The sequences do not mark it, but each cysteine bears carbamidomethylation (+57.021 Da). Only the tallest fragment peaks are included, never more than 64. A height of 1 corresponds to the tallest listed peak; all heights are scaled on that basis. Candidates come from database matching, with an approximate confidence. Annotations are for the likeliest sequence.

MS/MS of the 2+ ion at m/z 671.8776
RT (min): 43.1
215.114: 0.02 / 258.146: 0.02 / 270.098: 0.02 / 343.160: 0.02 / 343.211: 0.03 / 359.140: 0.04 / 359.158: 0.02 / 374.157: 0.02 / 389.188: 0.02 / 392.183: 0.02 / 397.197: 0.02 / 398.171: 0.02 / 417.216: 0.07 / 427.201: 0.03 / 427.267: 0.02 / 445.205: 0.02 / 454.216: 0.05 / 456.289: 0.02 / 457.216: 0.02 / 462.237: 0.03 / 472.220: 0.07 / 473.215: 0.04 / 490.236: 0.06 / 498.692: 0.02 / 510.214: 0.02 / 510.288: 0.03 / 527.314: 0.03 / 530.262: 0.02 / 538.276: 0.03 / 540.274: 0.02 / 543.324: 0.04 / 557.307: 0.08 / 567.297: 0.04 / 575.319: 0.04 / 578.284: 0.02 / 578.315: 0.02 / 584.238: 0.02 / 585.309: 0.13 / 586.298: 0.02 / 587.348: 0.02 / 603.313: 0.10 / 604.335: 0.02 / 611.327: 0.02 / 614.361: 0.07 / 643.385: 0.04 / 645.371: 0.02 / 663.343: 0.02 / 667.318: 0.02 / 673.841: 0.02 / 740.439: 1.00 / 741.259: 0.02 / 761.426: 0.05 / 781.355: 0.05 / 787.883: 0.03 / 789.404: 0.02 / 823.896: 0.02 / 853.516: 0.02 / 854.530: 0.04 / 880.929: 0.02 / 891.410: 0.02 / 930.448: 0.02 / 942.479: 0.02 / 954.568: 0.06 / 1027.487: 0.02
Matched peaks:
y4+	417.22
y6+ +II	643.39
y7+ +P	740.44
y8+ +I	853.52
y8++	427.27
y9+ +T	954.57
b3+ +LGS	258.15
b4+ +M	389.19
b5+ +T	490.24
b6+ +I	603.31
y2-NH3+	215.11
y11-NH3++	578.32
b5-H2O+	472.22
b6-H2O+	585.31
a5+	462.24
a6+	575.32
Peptide: LGSMTIPIIANGR (secure, 99%)
Modifications: none
Formula: C58H103N17O17S
Precursor error: -2.4 ppm
Matched intensity: 57%
Bond coverage: 6 of 12
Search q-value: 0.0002
Source protein: Tat pathway signal sequence domain protein (CCNA_01424, A0A0H3C6H8)
Location: 47-59
Precursor neutral mass: 1341.741 Da

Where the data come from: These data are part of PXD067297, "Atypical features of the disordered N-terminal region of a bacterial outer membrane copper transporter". The sample under study is from Caulobacter vibrioides NA1000. Sample conditions: strain: NA1000; medium: PYE. Peptides were produced with trypsin as the protease. Instrument of acquisition: timsTOF Pro.